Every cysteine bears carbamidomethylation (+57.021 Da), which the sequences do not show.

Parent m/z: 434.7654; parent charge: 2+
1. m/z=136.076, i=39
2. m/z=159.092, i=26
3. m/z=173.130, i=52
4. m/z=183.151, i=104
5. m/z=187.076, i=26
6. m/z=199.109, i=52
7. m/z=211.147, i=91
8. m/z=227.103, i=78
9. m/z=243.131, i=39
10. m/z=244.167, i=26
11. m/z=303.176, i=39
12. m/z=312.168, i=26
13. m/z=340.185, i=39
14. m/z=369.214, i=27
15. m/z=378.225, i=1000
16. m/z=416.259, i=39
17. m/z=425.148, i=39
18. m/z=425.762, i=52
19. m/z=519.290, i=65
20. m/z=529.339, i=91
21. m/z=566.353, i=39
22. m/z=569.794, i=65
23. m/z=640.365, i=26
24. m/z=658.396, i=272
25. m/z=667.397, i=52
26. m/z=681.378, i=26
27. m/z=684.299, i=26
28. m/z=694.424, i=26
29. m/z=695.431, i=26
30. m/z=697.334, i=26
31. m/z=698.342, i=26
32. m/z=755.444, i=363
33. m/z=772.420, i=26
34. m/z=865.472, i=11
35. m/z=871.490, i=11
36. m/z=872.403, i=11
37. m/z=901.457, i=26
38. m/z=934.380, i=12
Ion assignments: 303.176 [y(2)], 416.259 [y(3)], 529.339 [y(4)], 658.396 [y(5)], 755.444 [y(6)], 378.225 [y(6)^2], 211.147 [b(2)], 340.185 [b(3)], 566.353 [b(5)], 694.424 [b(6)], 640.365 [y(5)-H2O], 369.214 [y(6)-H2O^2], 183.151 [a(2)], 425.762 [precursor-H2O^2], 199.109 [int(PE-CO)], 227.103 [int(PE)], 243.131 [int(EL)]
Rank 1: LPELIQR, probability 99%
PTMs: none
Chemical formula: C39H69N11O11
Monoisotopic mass: 867.5178 Da

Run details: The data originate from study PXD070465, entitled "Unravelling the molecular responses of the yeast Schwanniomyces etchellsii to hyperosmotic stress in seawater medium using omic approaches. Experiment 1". Protein cleavage by trypsin. Spectra were acquired on TripleTOF 6600+.